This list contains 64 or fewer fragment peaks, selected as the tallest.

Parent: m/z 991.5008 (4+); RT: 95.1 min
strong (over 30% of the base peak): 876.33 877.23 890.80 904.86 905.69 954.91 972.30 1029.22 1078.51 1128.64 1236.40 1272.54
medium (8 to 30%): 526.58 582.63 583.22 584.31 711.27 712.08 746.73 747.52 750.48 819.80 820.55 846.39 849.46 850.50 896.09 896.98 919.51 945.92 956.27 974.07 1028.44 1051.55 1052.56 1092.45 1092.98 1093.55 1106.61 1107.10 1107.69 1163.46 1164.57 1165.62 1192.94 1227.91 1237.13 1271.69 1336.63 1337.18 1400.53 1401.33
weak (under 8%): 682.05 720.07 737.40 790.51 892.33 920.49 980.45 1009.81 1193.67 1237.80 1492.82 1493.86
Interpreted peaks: 584.31 [y3], 682.05 [y10²⁺], 750.48 [b5 or y5-H2O], 790.51 [b13²⁺], 849.46 [b6], 850.50 [b6 isotope], 876.33 [y13²⁺], 904.86 [y14²⁺], 919.51 [y6], 920.49 [y6 isotope], 972.30 [b16²⁺], 980.45 [b7], 1028.44 [b17²⁺], 1051.55 [b8], 1052.56 [b8 isotope], 1078.51 [b18²⁺], 1092.98 [y17²⁺], 1106.61 [b19²⁺], 1163.46 [b20²⁺], 1164.57 [b9], 1165.62 [b9 isotope], 1192.94 [y19²⁺], 1236.40 [y20²⁺], 1237.13 [b21²⁺], 1271.69 [y21²⁺], 1336.63 [y22²⁺], 1400.53 [y23²⁺ or b24-H2O²⁺], 1492.82 [b12], 1493.86 [b12 isotope]
Call: [+229.1629]-FQSSAVMALQEASEAYLVGLFEDTNLC[+47.9847]AIHAK[+229.1629]
How sure: strong
Modifications: a TMT 6/10/11-plex tag on the N-terminus, trioxidation on C27 and a TMT 6/10/11-plex tag on K32; Molecular formula: C169[13C]8H278N40[15N]2O56S2; Intensity explained: 41%; Observed mass: 3961.974 Da; Residues whose order the peaks leave open: F1-V6, E14-A15, D23-L26, C27-I29, H30-K32

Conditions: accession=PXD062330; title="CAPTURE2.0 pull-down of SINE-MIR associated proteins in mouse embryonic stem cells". Material from Mus musculus was analysed. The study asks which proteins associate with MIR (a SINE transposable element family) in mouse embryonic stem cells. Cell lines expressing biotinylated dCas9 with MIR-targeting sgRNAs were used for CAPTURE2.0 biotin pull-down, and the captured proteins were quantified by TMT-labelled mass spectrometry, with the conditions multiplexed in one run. Experimental condition: strain: embryonic stem cells; material: cells; extract: CAPTURE2.0 biotin pull-down (biotinylated dCas9 with MIR-targeting sgRNAs). Peptides were produced with trypsin as the protease. Instrument: Orbitrap Eclipse; fragmentation: CID. Fragments were measured at unit resolution, so match them within 0.5 m/z.